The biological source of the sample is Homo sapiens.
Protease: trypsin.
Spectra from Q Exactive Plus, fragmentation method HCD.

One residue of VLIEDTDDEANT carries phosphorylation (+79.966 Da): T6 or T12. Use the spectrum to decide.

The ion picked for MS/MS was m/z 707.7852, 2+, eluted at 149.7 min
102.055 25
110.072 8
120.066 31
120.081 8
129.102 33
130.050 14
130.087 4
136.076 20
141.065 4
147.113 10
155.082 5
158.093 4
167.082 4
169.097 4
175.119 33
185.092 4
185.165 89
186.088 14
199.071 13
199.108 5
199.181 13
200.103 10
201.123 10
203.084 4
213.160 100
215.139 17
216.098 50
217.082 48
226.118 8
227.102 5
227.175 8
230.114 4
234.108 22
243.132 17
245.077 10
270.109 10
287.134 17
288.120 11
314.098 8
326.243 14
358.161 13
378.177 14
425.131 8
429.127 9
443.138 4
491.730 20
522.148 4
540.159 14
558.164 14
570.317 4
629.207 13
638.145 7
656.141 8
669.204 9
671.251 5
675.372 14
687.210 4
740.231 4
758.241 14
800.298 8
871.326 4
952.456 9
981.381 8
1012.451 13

Site assignment: T6 (VLIEDT(+79.97)DDEANT). The observation of y1 at 120.066, y2 at 234.108 and b8 at 981.381 is consistent with T6 and inconsistent with T12.

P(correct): 99%
Peak assignments:
  102.06 y1-H2O
  120.07 y1
  158.09 AN-CO internal
  185.17 a2
  186.09 AN internal
  199.18 LI-CO internal
  213.16 b2
  215.14 IE-CO internal
  216.10 y2-H2O
  217.08 y2-NH3
  227.18 LI internal
  234.11 y2
  243.13 IE internal
  245.08 ED internal
  287.13 y3-H2O
  288.12 y3-NH3
  326.24 b3
  358.16 IED internal
  570.32 b5
  981.38 b8
  1012.45 b9-H3PO4